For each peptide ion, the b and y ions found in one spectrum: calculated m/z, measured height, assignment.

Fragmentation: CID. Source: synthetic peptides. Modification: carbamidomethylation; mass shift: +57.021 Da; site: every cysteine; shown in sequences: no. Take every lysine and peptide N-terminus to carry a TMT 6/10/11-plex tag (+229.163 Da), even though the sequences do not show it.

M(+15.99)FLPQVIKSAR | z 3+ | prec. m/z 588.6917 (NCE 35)
175.12 <10%> [y(1)]
246.16 <3%> [y(2)]
333.19 <7%> [y(3)]
345.73 <12%> [y(4)++]
377.21 <10%> [b(1)]
402.27 <4%> [y(5)++]
451.80 <9%> [y(6)++]
515.83 <4%> [y(7)++]
524.27 <15%> [b(2)]
564.36 <38%> [y(8)++]
620.90 <22%> [y(9)++]
637.36 <35%> [b(3)]
690.45 <10%> [y(4)]
694.43 <65%> [y(10)++]
716.44 <25%> [b(8)++]
734.41 <3%> [b(4)]
759.96 <13%> [b(9)++]
795.48 <62%> [b(10)++]
803.53 <100%> [y(5)]
862.47 <10%> [b(5)]
902.60 <4%> [y(6)]
961.54 <4%> [b(6)]
1030.66 <1%> [y(7)]
1127.71 <10%> [y(8)]

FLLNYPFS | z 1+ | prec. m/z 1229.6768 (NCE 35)
377.24 <4%> [b(1)]
490.32 <12%> [b(2)]
603.41 <17%> [b(3)]
717.45 <53%> [b(4)]
853.45 <2%> [y(7)]
880.51 <100%> [b(5)]
977.57 <3%> [b(6)]
1124.63 <40%> [b(7)]

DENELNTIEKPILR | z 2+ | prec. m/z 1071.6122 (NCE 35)
345.20 <17%> [b(1)]
401.29 <1%> [y(3)]
474.24 <15%> [b(2)]
498.34 <20%> [y(4)]
588.28 <20%> [b(3)]
599.89 <4%> [y(8)++]
656.91 <3%> [y(9)++]
713.45 <11%> [y(10)++]
717.33 <49%> [b(4)]
777.97 <3%> [y(11)++]
822.95 <26%> [b(10)++]
830.41 <23%> [b(5)]
835.00 <28%> [y(12)++]
855.60 <100%> [y(5)]
871.47 <2%> [b(11)++]
899.52 <82%> [y(13)++]
928.01 <12%> [b(12)++]
944.45 <32%> [b(6)]
984.64 <72%> [y(6)]
1045.50 <16%> [b(7)]
1097.72 <19%> [y(7)]
1158.58 <14%> [b(8)]
1198.77 <30%> [y(8)]
1287.63 <57%> [b(9)]
1312.81 <29%> [y(9)]
1425.90 <35%> [y(10)]
1554.94 <7%> [y(11)]
1644.88 <15%> [b(10)]
1668.98 <10%> [y(12)]
1798.03 <12%> [y(13)]
1855.02 <3%> [b(12)]
1968.11 <10%> [b(13)]

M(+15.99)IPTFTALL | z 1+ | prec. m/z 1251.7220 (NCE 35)
377.21 <6%> [b(1)]
490.29 <23%> [b(2)]
688.39 <5%> [b(4)]
762.44 <15%> [y(7)]
835.46 <19%> [b(5)]
875.52 <7%> [y(8)]
936.51 <24%> [b(6)]
1007.54 <50%> [b(7)]
1120.63 <100%> [b(8)]

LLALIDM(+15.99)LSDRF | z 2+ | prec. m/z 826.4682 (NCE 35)
322.19 <11%> [y(2)]
343.25 <11%> [b(1)]
456.34 <17%> [b(2)]
527.38 <17%> [b(3)]
637.33 <11%> [y(5)]
640.46 <33%> [b(4)]
743.93 <33%> [b(11)++]
753.54 <39%> [b(5)]
784.37 <61%> [y(6)]
868.57 <100%> [b(6)]
899.39 <17%> [y(7)]
1012.48 <6%> [y(8)]
1196.60 <6%> [y(10)]
1309.68 <11%> [y(11)]
1330.75 <6%> [b(10)]